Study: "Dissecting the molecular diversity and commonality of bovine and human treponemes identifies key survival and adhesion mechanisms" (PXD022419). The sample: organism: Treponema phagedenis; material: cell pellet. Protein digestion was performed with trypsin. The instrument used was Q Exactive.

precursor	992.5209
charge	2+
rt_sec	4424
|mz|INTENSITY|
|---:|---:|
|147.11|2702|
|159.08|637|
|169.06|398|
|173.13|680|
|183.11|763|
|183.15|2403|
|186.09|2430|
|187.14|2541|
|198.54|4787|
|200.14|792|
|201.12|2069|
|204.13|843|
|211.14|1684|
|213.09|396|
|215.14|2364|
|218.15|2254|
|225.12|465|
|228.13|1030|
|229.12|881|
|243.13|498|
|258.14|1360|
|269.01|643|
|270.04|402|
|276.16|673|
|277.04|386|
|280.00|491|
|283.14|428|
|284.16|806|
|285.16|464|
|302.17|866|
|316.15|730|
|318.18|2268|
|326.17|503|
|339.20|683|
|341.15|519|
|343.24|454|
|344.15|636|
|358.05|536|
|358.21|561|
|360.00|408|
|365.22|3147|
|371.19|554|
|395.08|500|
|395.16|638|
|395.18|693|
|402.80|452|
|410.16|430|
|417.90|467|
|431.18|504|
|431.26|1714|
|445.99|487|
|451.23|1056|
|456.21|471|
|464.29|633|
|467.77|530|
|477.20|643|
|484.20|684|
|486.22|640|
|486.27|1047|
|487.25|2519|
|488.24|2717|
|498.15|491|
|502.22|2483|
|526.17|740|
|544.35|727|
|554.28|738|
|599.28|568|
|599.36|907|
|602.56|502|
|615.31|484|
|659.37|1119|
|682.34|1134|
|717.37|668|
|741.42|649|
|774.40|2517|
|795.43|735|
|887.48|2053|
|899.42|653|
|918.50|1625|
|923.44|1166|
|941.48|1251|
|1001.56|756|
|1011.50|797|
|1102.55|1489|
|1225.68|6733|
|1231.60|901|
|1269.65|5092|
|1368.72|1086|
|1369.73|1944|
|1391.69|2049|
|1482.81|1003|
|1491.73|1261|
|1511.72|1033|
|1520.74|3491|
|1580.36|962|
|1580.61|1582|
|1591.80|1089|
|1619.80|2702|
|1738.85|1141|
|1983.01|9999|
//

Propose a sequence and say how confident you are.
- TLSLDDNPQLIDDIINGK, 0.99

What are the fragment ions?
147.11 → y1
187.14 → a2
204.13 → y2
215.14 → b2
284.16 → b3-H2O
285.16 → int(ING)
302.17 → b3
316.15 → int(SLD)
318.18 → y3
339.20 → int(PQL)
344.15 → int(LDD)
431.18 → int(SLDD)
431.26 → y4
544.35 → y5
659.37 → y6
682.34 → int(PQLIDD)
774.40 → y7
887.48 → y8
1225.68 → y11

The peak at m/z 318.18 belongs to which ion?
m/z 318.18 is due to y3, that is, the last 3 residues (NGK), charge 1+.

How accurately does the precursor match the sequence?
theoretical_mz=992.5153; error=+5.6 ppm.

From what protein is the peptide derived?
CpXC domain-containing protein (FUT82_12245, A0A0B7GRJ7, Treponema phagedenis), residues 18 to 35.

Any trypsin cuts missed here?
None.